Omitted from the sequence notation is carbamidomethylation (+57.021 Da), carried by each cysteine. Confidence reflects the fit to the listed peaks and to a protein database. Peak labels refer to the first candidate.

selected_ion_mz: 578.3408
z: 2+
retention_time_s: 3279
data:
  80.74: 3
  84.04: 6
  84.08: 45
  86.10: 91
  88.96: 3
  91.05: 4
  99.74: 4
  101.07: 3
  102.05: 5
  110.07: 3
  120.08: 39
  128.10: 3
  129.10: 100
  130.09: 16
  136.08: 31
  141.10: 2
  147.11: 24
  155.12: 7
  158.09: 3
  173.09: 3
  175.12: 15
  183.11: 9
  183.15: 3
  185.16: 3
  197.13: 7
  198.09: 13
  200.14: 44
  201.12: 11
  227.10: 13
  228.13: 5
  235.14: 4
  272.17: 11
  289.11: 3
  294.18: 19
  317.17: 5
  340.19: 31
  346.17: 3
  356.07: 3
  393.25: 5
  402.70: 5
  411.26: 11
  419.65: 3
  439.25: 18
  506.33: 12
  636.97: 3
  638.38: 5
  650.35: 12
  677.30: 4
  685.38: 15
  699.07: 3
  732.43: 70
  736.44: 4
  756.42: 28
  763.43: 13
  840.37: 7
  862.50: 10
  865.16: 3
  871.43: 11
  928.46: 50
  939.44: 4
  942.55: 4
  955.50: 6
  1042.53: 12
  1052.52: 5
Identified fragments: [(147.11, "y(1) +K"), (294.18, "y(2) +F"), (393.25, "y(3) +V"), (506.33, "y(4) +L"), (732.43, "y(6) +PE"), (650.35, "b(6)"), (763.43, "b(7) +L"), (862.50, "b(8) +V"), (129.10, "y(1)-H2O"), (130.09, "y(1)-NH3"), (84.04, "a(1)"), (197.13, "a(2)"), (340.19, "internal PEL"), (439.25, "internal PELV"), (84.08, "imm K-NH3"), (86.10, "imm L/I"), (101.07, "imm Q"), (102.05, "imm E"), (120.08, "imm F")]
Call: (pyro)-QIAKPELVFK (prob. 99%)
Mods: cyclisation to pyroglutamate on the N-terminus; Molecular formula: C56H90N12O14; Monoisotopic mass: 1154.6699 Da; Precursor error: -2.5 ppm; Bonds covered: 5 of 9; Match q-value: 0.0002; Taxon: Schistosoma mansoni; Order not shown by the fragments: Q1-K4, P5-E6

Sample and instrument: Derived from Schistosoma mansoni. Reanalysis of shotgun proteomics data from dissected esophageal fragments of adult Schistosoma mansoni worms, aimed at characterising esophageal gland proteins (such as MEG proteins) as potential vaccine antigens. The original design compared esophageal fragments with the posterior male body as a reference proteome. Sample conditions: material: esophageal fragment of adult worm; time: adult, 45 days after mouse infection. The proteins underwent trypsin digestion. Note that the instrument was Q Exactive HF.